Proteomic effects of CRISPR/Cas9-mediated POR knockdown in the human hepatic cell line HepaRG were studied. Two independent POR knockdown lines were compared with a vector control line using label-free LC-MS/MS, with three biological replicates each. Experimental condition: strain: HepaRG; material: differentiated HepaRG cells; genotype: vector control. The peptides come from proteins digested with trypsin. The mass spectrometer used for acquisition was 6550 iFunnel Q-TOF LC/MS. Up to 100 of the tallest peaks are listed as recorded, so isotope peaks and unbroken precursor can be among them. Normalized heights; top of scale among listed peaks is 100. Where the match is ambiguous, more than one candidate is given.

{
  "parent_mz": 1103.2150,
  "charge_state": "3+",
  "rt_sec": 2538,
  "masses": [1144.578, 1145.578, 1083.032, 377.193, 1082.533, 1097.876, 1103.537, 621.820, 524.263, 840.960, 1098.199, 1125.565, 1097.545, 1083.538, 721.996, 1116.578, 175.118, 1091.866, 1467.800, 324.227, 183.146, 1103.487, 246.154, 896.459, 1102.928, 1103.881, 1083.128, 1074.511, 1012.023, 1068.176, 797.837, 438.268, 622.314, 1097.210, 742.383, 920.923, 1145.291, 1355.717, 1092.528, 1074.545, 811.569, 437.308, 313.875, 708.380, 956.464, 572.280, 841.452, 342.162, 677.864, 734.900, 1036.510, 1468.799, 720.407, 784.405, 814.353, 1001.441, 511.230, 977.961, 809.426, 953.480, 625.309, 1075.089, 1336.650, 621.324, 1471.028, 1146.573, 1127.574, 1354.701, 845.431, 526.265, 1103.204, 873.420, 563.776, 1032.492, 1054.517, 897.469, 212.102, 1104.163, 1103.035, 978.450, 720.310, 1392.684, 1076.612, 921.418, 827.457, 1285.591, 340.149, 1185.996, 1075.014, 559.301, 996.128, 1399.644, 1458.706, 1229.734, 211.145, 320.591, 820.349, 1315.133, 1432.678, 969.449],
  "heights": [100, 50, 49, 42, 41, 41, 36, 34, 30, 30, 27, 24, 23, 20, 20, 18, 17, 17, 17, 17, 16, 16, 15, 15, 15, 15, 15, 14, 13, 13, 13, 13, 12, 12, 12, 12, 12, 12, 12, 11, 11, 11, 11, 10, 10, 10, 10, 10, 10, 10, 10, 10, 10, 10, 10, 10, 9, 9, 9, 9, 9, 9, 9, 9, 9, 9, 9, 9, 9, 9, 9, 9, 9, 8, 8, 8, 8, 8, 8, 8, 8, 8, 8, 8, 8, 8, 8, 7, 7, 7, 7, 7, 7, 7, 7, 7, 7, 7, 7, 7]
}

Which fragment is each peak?
175.118 (y1); 246.154 (y2); 377.193 (y3); 524.263 (y4); 708.380 (y6); 809.426 (y7); 896.459 (y8); 953.480 (y9); 1054.517 (y10); 1125.565 (y11); 1285.591 (y12); 1399.644 (y13); 814.353 (y15++); 920.923 (y17++); 1082.533 (y20++); 572.280 (b5); 742.383 (b7); 873.420 (b8); 1144.578 (b11); 621.324 (b12++); 1354.701 (b13); 677.864 (b13++); 1467.800 (b14); 840.960 (b16++); 1012.023 (b19++); 1127.574 (b21++); 1392.684 (b27++); 1036.510 (y10-H2O); 956.464 (b9-H2O); 563.776 (b11-H2O++); 845.431 (a8); 1116.578 (a11); 1097.210 (precursor-H2O+++); 1103.204 (precursor+++); 324.227 (internal IPI); 437.308 (internal IPII); 438.268 (internal PIIN); 897.469 (y8 M+1); 921.418 (y17++ M+1); 1083.032 (y20++ M+1); 1083.538 (y20++ M+2); 1097.545 (precursor-H2O+++ M+1); 1097.876 (precursor-H2O+++ M+2); 1145.578 (b11 M+1); 1146.573 (b11 M+2); 1468.799 (b14 M+1)

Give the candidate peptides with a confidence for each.
AIYHSLGMTGIPIINVNNNC[Carbamidomethyl]ATGSTALFMAR
Confidence in the match: 0.99